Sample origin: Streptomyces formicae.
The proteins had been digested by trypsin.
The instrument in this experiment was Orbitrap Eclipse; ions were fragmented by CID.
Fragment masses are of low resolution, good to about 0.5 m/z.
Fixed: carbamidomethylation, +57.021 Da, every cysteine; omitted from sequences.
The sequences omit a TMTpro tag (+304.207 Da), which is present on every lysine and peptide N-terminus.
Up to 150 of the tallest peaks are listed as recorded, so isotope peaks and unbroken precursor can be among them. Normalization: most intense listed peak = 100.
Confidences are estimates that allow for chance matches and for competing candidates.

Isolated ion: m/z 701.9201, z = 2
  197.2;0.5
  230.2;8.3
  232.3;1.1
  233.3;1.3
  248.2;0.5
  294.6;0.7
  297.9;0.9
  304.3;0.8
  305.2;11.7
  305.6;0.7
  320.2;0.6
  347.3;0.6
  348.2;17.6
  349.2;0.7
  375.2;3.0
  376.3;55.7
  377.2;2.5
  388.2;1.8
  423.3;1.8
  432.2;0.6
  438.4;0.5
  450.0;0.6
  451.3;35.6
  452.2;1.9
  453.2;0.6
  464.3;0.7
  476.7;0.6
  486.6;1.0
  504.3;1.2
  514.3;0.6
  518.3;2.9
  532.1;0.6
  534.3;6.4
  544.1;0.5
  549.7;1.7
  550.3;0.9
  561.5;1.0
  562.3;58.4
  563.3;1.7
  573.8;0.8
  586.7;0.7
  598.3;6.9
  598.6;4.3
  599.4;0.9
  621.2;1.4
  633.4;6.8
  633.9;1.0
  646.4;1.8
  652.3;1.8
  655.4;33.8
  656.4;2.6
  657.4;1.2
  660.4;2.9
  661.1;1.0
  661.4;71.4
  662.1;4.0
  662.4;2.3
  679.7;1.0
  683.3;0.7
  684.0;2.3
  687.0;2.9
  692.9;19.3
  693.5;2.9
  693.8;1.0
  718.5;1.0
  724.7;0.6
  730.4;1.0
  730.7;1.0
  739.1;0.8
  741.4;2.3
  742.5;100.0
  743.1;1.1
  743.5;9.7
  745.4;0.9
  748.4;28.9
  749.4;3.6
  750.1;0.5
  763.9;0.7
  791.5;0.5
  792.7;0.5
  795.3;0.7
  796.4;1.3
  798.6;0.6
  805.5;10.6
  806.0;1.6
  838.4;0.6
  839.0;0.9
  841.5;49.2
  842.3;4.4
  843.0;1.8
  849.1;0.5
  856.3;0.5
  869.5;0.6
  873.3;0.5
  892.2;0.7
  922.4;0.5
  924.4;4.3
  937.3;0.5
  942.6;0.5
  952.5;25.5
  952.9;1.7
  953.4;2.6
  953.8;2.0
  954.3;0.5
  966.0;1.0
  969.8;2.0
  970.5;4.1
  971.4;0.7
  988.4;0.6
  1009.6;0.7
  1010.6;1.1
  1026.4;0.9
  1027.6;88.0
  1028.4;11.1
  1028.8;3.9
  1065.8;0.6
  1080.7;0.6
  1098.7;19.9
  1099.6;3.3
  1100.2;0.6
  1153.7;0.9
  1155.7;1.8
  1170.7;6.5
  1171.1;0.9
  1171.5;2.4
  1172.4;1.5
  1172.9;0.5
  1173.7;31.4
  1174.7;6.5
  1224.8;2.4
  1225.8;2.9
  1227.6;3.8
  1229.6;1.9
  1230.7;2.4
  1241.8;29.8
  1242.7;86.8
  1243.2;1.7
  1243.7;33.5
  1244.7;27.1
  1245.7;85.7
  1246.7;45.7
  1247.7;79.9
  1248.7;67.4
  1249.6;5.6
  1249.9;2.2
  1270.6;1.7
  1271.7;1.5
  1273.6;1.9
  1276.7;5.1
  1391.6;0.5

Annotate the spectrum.
451.3 = y1 +K, 598.3 = y2 +F, 655.4 = y3 +G, 742.5 = y4 +S, 841.5 = y5 +V, 1027.6 = y6 +W, 376.3 = b1 +A, 562.3 = b2 +W, 661.4 = b3 +V, 748.4 = b4 +S, 805.5 = b5 +G, 952.5 = b6 +F, 348.2 = a1, 534.3 = a2, 633.4 = a3, 924.4 = a6, 692.9 = prec-H2O^2, 377.2 = b1 13C, 452.2 = y1 13C, 563.3 = b2 13C, 656.4 = y3 13C, 749.4 = b4 13C, 842.3 = y5 13C, 1028.4 = y6 13C

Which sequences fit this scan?
AWVSGFK (prob. 0.99)